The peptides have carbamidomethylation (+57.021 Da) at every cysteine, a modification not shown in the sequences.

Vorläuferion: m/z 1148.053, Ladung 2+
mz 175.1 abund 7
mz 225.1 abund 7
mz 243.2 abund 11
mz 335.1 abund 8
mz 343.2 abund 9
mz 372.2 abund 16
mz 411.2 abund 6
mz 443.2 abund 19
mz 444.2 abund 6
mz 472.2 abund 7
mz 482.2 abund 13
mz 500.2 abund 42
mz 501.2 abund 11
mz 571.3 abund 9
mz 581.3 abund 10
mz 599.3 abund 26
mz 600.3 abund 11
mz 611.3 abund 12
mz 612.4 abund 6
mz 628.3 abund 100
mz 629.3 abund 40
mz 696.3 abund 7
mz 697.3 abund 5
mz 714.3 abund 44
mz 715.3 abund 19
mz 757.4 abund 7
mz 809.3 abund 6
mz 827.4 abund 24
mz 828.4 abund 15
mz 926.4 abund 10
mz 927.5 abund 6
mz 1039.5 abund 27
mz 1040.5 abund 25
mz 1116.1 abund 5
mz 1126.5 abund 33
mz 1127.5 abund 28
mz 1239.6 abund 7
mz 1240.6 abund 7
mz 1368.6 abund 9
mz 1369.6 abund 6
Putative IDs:
#1 (carb)-AEEAGVDLVEISPNAEPPVCR: moderate, 80%
Precursor neutral mass: 2294.091 Da
Peak identities: y1 = 175.1, y2 = 335.1, y5 = 628.3, y6 = 757.4, y9 = 1039.5, y10 = 1126.5, y11 = 1239.6, y12 = 1368.6, y17++ = 926.4, b5 = 501.2, b6 = 600.3, b7 = 715.3, b9 = 927.5, y5-NH3 or y11-H2O++ = 611.3, y7 or b8 = 828.4, y5 isotope = 629.3, y10 isotope = 1127.5, y11 isotope = 1240.6, y12 isotope = 1369.6

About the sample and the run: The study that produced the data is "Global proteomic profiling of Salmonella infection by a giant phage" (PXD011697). This sample is of Salmonella phage SPN3US origin. Enzyme used for proteolysis: trypsin. Acquired on Orbitrap Fusion Lumos. Expect fragment mass errors of up to 0.5 m/z.